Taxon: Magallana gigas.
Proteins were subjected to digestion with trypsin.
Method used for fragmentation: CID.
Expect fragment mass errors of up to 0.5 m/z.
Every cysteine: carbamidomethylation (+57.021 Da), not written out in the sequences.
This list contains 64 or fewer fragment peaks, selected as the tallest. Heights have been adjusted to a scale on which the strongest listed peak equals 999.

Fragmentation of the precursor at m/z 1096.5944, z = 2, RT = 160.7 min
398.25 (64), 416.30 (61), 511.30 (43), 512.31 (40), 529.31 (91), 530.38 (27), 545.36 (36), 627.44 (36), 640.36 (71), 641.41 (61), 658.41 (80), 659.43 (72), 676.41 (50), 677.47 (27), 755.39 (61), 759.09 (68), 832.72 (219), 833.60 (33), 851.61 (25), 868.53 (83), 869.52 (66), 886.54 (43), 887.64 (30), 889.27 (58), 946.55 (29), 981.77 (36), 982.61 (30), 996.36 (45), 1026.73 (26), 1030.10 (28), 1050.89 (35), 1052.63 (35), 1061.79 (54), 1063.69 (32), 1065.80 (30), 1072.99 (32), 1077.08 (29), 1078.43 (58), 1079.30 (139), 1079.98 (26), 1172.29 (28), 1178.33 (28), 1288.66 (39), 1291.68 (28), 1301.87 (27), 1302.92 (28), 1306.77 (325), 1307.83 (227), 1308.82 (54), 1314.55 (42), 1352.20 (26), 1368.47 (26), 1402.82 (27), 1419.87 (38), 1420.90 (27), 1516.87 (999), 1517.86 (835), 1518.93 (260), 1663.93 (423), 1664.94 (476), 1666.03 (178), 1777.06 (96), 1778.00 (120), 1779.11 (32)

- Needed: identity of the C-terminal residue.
  Arginine (R).

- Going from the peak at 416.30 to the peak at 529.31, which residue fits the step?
  The match is leucine or isoleucine (L/I): gap 113.01, residue mass 113.08.

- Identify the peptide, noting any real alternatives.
  NSTIIFPLPIDLLQSFMSR
How sure: 0.99
Close rivals: none

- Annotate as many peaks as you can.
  {"b4-H2O": 398.25, "b4": 416.30, "b5-H2O": 511.30, "b5": 529.31, "b5 13C": 530.38, "y5": 627.44, "b6-H2O": 658.41, "b6": 676.41, "b6 13C": 677.47, "y13++": 759.09, "y14++": 832.72, "y7 or b8-H2O": 868.53, "b8": 886.54, "b8 13C": 887.64, "y15++": 889.27, "y17++": 996.36, "y11-H2O": 1288.66, "y11": 1306.77, "y12-NH3": 1402.82, "y13": 1516.87, "y13 13C": 1517.86, "y14": 1663.93, "y14 13C": 1664.94, "y15": 1777.06, "y15 13C": 1778.00}